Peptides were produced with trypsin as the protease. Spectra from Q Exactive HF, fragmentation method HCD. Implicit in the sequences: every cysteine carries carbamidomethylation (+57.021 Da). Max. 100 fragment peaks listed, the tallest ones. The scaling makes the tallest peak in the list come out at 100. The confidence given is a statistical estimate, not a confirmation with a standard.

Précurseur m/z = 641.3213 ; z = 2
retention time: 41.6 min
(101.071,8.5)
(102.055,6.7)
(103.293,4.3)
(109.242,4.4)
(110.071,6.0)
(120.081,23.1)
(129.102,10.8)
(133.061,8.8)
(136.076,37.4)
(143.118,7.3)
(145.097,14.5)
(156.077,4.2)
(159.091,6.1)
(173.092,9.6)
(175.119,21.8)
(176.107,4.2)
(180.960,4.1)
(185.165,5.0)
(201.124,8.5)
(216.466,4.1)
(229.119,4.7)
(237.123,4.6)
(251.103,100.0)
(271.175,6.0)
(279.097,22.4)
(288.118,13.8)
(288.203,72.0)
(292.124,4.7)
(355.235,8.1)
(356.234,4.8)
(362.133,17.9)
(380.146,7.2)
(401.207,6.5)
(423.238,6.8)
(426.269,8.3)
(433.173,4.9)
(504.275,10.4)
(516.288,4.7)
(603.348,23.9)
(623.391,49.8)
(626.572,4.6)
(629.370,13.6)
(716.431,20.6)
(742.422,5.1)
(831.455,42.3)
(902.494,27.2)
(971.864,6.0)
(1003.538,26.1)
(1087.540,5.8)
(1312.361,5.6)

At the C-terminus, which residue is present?
Arginine (R).

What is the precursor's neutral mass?
(m/z − 1.00728) × 2 = 1280.628 Da.

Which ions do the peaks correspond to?
y1 175.12
y2 288.20
y4 504.28
y5 603.35
y6 716.43
y7 831.46
y8 902.49
y9 1003.54
b2 279.10
b3 380.15
y2-NH3 271.18
b3-H2O 362.13
b4-H2O 433.17
a2 251.10
int. TA-CO 145.10
int. TA 173.09
int. VT 201.12
int. DI 229.12
int. TAD 288.12
Y immonium 136.08

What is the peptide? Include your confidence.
{"DYTADIVTDIR": 0.99}

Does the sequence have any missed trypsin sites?
No site was missed.

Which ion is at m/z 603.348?
m/z 603.348 is y5: the last 5 residues (VTDIR), charge 1+.